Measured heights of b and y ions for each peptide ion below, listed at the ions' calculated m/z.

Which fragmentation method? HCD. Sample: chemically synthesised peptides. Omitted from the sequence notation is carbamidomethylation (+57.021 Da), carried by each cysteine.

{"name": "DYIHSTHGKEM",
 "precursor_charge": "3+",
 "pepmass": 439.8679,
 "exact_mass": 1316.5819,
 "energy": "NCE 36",
 "ions": [[150.058, 24, "y1"], [265.124, 1, "b4++"], [279.098, 39, "b2"], [279.101, 39, "y2"], [301.142, 16, "y5++"], [351.666, 3, "y6++"], [392.182, 2, "b3"], [395.182, 15, "y7++"], [407.196, 8, "y3"], [456.204, 2, "b8++"], [463.711, 100, "y8++"], [464.217, 68, "y4"], [520.251, 32, "b9++"], [520.253, 32, "y9++"], [529.241, 4, "b4"], [584.773, 2, "b10++"], [601.276, 14, "y5"], [601.785, 2, "y10++"], [616.273, 2, "b5"], [702.324, 7, "y6"], [717.320, 1, "b6"], [789.356, 24, "y7"], [926.415, 3, "y8"]]}

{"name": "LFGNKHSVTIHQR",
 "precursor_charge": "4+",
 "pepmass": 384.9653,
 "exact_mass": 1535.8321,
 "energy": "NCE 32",
 "ions": [[175.119, 29, "y1"], [220.622, 34, "y3++"], [261.160, 2, "b2"], [277.164, 7, "y4++"], [303.178, 37, "y2"], [326.514, 2, "y8+++"], [327.688, 7, "y5++"], [377.222, 2, "y6++"], [420.738, 8, "y7++"], [426.234, 11, "y11+++"], [440.236, 100, "y3"], [475.257, 10, "y12+++"], [489.267, 24, "y8++"], [553.315, 35, "y9++"], [553.320, 35, "y4"], [610.336, 5, "y10++"], [638.847, 12, "y11++"], [654.368, 56, "y5"], [753.437, 17, "y6"], [840.469, 32, "y7"], [977.528, 9, "y8"]]}

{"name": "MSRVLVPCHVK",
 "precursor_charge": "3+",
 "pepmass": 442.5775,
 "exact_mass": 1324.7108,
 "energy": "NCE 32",
 "ions": [[147.113, 11, "y1"], [237.628, 2, "b4++"], [246.181, 5, "y2"], [294.170, 5, "b5++"], [320.665, 30, "y5++"], [375.181, 12, "b3"], [383.240, 19, "y3"], [474.249, 26, "b4"], [543.271, 17, "y4"], [587.333, 100, "b5"], [597.842, 11, "y10++"], [640.324, 78, "y5"], [686.402, 18, "b6"], [739.392, 4, "y6"], [943.485, 2, "b8"]]}